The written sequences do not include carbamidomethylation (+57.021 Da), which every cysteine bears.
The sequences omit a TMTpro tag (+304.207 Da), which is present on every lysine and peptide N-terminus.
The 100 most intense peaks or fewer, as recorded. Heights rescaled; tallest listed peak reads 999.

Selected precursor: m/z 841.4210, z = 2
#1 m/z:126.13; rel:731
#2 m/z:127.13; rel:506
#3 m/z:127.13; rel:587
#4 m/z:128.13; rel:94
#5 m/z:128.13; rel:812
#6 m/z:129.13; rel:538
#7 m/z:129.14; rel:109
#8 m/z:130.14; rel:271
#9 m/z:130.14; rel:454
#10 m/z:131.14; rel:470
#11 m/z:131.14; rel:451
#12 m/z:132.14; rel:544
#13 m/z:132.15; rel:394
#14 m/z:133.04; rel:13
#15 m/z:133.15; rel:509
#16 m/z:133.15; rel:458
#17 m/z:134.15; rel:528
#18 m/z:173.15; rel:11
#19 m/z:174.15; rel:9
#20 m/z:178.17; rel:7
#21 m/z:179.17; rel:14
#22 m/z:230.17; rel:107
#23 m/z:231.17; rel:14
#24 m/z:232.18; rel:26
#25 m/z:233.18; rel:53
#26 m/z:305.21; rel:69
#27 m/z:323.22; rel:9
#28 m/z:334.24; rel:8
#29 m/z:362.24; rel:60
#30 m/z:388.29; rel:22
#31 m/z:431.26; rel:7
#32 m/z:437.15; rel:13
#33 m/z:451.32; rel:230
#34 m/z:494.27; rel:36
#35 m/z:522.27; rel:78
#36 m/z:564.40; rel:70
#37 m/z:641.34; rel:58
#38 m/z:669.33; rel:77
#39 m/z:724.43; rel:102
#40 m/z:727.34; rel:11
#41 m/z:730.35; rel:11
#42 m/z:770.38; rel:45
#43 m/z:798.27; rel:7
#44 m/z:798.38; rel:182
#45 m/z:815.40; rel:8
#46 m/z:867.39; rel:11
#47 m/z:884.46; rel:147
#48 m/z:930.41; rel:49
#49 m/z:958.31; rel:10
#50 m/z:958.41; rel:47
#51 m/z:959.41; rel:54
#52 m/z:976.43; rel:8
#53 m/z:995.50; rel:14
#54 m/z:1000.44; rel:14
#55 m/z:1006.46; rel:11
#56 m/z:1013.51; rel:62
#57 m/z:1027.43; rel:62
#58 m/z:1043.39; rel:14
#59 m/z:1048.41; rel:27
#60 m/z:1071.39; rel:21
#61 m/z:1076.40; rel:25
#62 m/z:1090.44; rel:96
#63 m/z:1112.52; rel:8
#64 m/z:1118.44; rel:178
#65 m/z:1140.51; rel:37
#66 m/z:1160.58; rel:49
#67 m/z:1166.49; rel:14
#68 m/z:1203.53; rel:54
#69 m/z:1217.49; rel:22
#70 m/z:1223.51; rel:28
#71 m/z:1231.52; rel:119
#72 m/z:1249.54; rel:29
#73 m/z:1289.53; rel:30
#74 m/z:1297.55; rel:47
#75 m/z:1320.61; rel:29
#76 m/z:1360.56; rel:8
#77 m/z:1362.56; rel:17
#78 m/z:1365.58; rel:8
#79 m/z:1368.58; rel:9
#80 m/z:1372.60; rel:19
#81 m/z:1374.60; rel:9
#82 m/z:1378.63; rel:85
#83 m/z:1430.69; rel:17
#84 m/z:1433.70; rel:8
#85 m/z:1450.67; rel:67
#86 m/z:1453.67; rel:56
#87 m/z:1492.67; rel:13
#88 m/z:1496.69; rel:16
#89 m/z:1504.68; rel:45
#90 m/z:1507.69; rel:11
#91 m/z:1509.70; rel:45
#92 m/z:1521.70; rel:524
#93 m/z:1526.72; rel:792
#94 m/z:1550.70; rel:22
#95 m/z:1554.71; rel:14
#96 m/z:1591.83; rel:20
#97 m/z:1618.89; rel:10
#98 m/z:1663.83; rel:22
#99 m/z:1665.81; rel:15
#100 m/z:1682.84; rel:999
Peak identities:
y1	451.32
y2	564.40
y3	724.43
y4	884.46
y5	1013.51
y6	1160.58
y7	1320.61
b1	362.24
b2	522.27
b3	669.33
b4	798.38
b5	958.41
b6	1118.44
b7	1231.52
y5-H2O	995.50
a1	334.24
a2	494.27
a3	641.34
a4	770.38
a5	930.41
a6	1090.44
a7	1203.53
CFE internal	437.15
imm(C(cam))	133.04
cleaved tag	305.21
reporter ion	126.13
reporter ion	127.13
reporter ion	127.13
reporter ion	128.13
reporter ion	128.13
reporter ion	129.13
reporter ion	129.14
reporter ion	130.14
reporter ion	130.14
reporter ion	131.14
reporter ion	131.14
reporter ion	132.14
reporter ion	132.15
reporter ion	133.15
reporter ion	133.15
reporter ion	134.15
b5 iso1	959.41
Proposed peptides:
* GCFECCIK	99%
PTMs: only the fixed ones; Elemental formula: C59[13C]14H118N14[15N]4O20S3; Precursor error: -0.5 ppm; Bonds covered: 7 of 7; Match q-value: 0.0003; Measured neutral mass: 1680.827 Da

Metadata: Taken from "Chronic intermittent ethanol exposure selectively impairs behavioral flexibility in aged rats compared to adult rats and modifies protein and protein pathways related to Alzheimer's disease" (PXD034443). In terms of species, the sample is from Rattus norvegicus. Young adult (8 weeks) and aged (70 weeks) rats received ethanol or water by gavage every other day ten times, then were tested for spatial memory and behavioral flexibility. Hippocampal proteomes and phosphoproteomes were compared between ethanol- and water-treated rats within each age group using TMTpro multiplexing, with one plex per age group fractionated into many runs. Sample conditions: material: hippocampus; time: young adult (8 weeks old at start); tmt mix: ethanol gavage and water gavage rats; fraction: 4. For digestion, trypsin was used. Instrument used: Q Exactive HF.